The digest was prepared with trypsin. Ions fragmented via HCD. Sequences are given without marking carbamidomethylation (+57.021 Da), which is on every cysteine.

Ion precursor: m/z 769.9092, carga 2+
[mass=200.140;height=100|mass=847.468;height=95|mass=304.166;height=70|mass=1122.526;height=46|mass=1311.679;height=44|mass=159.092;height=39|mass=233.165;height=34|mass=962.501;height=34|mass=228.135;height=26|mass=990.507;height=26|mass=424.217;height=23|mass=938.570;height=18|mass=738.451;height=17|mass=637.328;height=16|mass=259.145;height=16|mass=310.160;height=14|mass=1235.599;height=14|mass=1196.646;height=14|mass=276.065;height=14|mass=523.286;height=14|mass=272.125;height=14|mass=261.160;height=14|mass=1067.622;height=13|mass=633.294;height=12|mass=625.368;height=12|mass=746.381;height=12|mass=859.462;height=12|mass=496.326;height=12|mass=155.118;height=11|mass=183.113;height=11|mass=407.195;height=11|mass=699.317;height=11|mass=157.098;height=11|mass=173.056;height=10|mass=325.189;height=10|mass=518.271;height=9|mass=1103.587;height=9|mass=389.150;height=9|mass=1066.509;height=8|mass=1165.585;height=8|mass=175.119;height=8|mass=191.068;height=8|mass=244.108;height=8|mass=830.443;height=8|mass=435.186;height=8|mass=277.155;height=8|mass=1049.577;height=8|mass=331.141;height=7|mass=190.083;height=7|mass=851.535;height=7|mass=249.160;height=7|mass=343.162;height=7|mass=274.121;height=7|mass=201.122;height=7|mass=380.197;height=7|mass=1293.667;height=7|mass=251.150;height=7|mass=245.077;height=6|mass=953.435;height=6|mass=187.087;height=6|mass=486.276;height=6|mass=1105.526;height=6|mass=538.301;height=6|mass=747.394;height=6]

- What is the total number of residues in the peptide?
  The peptide is 13 residues long.

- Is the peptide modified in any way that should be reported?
  Nope.

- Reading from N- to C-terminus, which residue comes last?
  K (lysine).

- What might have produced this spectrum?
  NIDEESILEHLVK (prob. 0.99)

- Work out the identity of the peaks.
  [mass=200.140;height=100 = a(2)|mass=847.468;height=95 = ?|mass=304.166;height=70 = ?|mass=1122.526;height=46 = ?|mass=1311.679;height=44 = y(11)|mass=159.092;height=39 = ?|mass=233.165;height=34 = ?|mass=962.501;height=34 = ?|mass=228.135;height=26 = b(2)|mass=990.507;height=26 = ?|mass=424.217;height=23 = ?|mass=938.570;height=18 = y(8)|mass=738.451;height=17 = y(6)|mass=637.328;height=16 = ?|mass=259.145;height=16 = ?|mass=310.160;height=14 = ?|mass=1235.599;height=14 = ?|mass=1196.646;height=14 = y(10)|mass=276.065;height=14 = ?|mass=523.286;height=14 = ?|mass=272.125;height=14 = ?|mass=261.160;height=14 = ?|mass=1067.622;height=13 = y(9)|mass=633.294;height=12 = ?|mass=625.368;height=12 = y(5)|mass=746.381;height=12 = ?|mass=859.462;height=12 = ?|mass=496.326;height=12 = y(4)|mass=155.118;height=11 = ?|mass=183.113;height=11 = ?|mass=407.195;height=11 = ?|mass=699.317;height=11 = ?|mass=157.098;height=11 = ?|mass=173.056;height=10 = ?|mass=325.189;height=10 = ?|mass=518.271;height=9 = ?|mass=1103.587;height=9 = ?|mass=389.150;height=9 = ?|mass=1066.509;height=8 = ?|mass=1165.585;height=8 = ?|mass=175.119;height=8 = ?|mass=191.068;height=8 = ?|mass=244.108;height=8 = ?|mass=830.443;height=8 = ?|mass=435.186;height=8 = ?|mass=277.155;height=8 = ?|mass=1049.577;height=8 = ?|mass=331.141;height=7 = ?|mass=190.083;height=7 = ?|mass=851.535;height=7 = y(7)|mass=249.160;height=7 = ?|mass=343.162;height=7 = b(3)|mass=274.121;height=7 = ?|mass=201.122;height=7 = ?|mass=380.197;height=7 = internal-LEH|mass=1293.667;height=7 = y(11)-H2O|mass=251.150;height=7 = ?|mass=245.077;height=6 = ?|mass=953.435;height=6 = ?|mass=187.087;height=6 = ?|mass=486.276;height=6 = ?|mass=1105.526;height=6 = ?|mass=538.301;height=6 = ?|mass=747.394;height=6 = ?]
Apparently also in the isolation window: GVFLCDPLNVNYK [z=2] - b(2) 157.098, b(3) 304.166, y(3) 424.217, y(4) 523.286, y(5) 637.328, y(7) 847.468, y(8) 962.501, y(9) 1122.526